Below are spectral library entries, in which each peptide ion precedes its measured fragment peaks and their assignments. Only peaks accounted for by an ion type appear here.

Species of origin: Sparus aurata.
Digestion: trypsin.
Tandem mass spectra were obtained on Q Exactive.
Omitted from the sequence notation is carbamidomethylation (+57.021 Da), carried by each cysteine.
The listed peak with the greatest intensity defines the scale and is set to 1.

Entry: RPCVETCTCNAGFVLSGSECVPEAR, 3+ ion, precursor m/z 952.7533
246.154:0.290 (y2)
455.222:0.121 (y4-NH3)
472.249:0.997 (y4)
571.318:0.126 (y5)
639.751:0.133 (b10++)
642.299:0.157 (b5)
675.269:0.596 (b11++)
695.269:0.199 (b12-NH3++)
703.779:0.386 (b12++)
731.347:0.256 (y6)
743.346:0.120 (b6)
768.803:0.120 (b13-NH3++)
777.315:0.157 (b13++)
826.847:0.112 (b14++)
860.386:0.112 (y7)
903.378:0.106 (b7)
947.421:0.290 (y8)
1091.472:1.000 (y10)
1164.456:0.106 (b9)
1204.553:0.939 (y11)
1278.495:0.117 (b10)
1303.628:0.371 (y12)
1349.528:0.170 (b11)
1406.550:0.314 (b12)
1507.711:0.127 (y14)
1508.710:0.137 (y14 isotope)
1553.615:0.141 (b13)
Estimated confidence: almost certain

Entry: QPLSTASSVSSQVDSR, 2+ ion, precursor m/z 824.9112
175.118:0.231 (y1)
183.112:0.084 (int. LS-H2O)
201.122:0.119 (int. LS)
208.107:0.205 (b2-H2O)
209.091:0.065 (b2-NH3)
262.149:0.461 (y2)
322.175:0.141 (b3-NH3)
377.176:0.068 (y3)
691.331:0.076 (y6)
778.364:0.298 (y7)
815.899:1.000 (precursor-H2O++)
877.431:0.106 (y8)
964.465:0.193 (y9)
1051.492:0.432 (y10)
1122.535:0.144 (y11)
1223.584:0.146 (y12)
1310.614:0.123 (y13)
1369.647:0.097 (b14-H2O)
1423.700:0.116 (y14)
Estimated confidence: almost certain

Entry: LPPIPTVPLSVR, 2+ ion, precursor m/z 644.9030
167.117:0.022 (int. PP-CO)
171.112:0.026 (int. PT-CO)
175.118:0.115 (y1)
181.096:0.030 (int. PT-H2O)
183.148:0.558 (a2)
195.112:0.058 (int. PP)
197.127:0.018 (int. VP)
199.107:0.034 (int. PT)
201.122:0.024 (int. TV)
211.143:0.452 (b2)
280.164:0.042 (int. PTV-H2O)
280.200:0.040 (a3)
298.174:0.036 (int. PTV)
308.195:0.451 (b3)
393.284:0.130 (a4)
421.279:0.102 (b4)
434.764:0.128 (y8++)
508.311:0.017 (int. PIPTV)
554.326:0.035 (y5-NH3)
571.353:0.130 (y5)
588.358:0.781 (y11++)
605.363:0.051 (int. PPIPTV)
670.421:0.032 (y6)
771.468:0.045 (y7)
850.509:0.020 (y8-H2O)
868.520:1.000 (y8)
981.603:0.067 (y9)
1078.656:0.719 (y10)
Estimated confidence: almost certain

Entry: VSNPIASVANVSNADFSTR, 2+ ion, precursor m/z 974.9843
169.096:0.533 (b2-H2O)
175.118:0.462 (y1)
282.179:0.452 (int. PIA)
510.266:0.357 (y4)
897.399:0.741 (y8)
996.467:0.405 (y9)
1110.507:0.544 (y10)
1122.570:0.370 (b12-NH3)
1181.551:1.000 (y11)
1280.605:0.383 (y12)
1367.650:0.985 (y13)
1438.685:0.908 (y14)
Estimated confidence: highly likely

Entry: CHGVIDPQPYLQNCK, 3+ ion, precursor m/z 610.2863
129.102:0.928 (y1-H2O)
130.086:0.468 (y1-NH3)
136.075:0.806 (imm Y)
147.112:0.671 (y1)
298.096:0.460 (b2)
355.117:0.259 (b3)
421.185:0.268 (y3)
454.185:0.341 (b4)
567.269:0.280 (b5)
662.328:0.353 (y5)
682.296:0.936 (b6)
825.388:0.252 (y6)
922.441:1.000 (y7)
Estimated confidence: almost certain